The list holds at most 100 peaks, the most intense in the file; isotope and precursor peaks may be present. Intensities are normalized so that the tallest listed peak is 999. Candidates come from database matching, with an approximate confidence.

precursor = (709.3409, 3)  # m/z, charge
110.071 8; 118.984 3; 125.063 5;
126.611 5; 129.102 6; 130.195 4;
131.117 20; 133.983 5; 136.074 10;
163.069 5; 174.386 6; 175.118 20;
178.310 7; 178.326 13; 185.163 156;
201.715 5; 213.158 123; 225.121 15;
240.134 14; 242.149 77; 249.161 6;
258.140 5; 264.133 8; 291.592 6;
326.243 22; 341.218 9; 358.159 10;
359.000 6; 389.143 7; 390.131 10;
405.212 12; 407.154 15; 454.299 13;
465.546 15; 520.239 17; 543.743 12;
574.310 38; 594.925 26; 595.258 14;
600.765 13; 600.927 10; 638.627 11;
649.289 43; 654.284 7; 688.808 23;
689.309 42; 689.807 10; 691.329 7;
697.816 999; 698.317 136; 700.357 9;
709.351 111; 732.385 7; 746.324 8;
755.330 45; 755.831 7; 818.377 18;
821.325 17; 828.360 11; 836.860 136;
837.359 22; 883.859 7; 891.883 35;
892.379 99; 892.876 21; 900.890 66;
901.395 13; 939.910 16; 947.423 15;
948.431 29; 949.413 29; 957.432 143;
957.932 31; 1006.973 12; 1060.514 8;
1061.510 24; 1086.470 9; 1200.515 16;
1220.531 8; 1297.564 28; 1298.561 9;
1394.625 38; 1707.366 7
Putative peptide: LVIQYDPPNHMEDYVHR [0.99]
Modifications: none
Chemical formula: C95H140N26O28S
Theoretical neutral mass: 2125.0051 Da
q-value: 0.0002
Neutral mass: 2125.001 Da
Annotation: immonium H (110.071) | immonium Y (136.074) | y1 (175.118) | a2 (185.163) | b2 (213.158) | int(IQ) (242.149) | b3 (326.243) | int(VIQ) (341.218) | int(IQY) (405.212) | int(QYD) (407.154) | b4 (454.299) | int(IQYD) (520.239) | y8 2+ (543.743) | y4 (574.310) | y9 2+ (600.765) | y14 3+ (600.927) | y15 3+ (638.627) | y10 2+ (649.289) | y11-H2O 2+ (688.808) | y11-NH3 2+ (689.309) | y11-NH3 2+ 13C (689.807) | y11 2+ (697.816) | y11 2+ 13C (698.317) | b6 (732.385) | y12-H2O 2+ (746.324) | y12 2+ (755.330) | y12 2+ 13C (755.831) | y6 (818.377) | y13-NH3 2+ (828.360) | y13 2+ (836.860) | y13 2+ 13C (837.359) | y14-H2O 2+ (891.883) | y14-NH3 2+ (892.379) | y14-NH3 2+ 13C (892.876) | y14 2+ (900.890) | y14 2+ 13C (901.395) | y15-H2O 2+ (948.431) | y7 (949.413) | y15 2+ (957.432) | y15 2+ 13C (957.932) | y16 2+ (1006.973) | y8 (1086.470) | y9 (1200.515) | y10 (1297.564) | y10 13C (1298.561) | y11 (1394.625)

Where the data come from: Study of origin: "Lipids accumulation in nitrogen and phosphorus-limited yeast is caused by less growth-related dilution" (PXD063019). The study's record names Yarrowia lipolytica and Rhodotorula toruloides. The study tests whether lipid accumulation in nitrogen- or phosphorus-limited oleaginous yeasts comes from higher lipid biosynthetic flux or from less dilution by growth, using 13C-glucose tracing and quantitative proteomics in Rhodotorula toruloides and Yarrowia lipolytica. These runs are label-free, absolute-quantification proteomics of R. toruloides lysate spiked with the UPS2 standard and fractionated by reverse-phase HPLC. The sample: strain: IFO0880; material: cells; method: label-free data-dependent acquisition, Orbitrap Fusion Lumos. Protein cleavage by trypsin. Fragmentation type: HCD.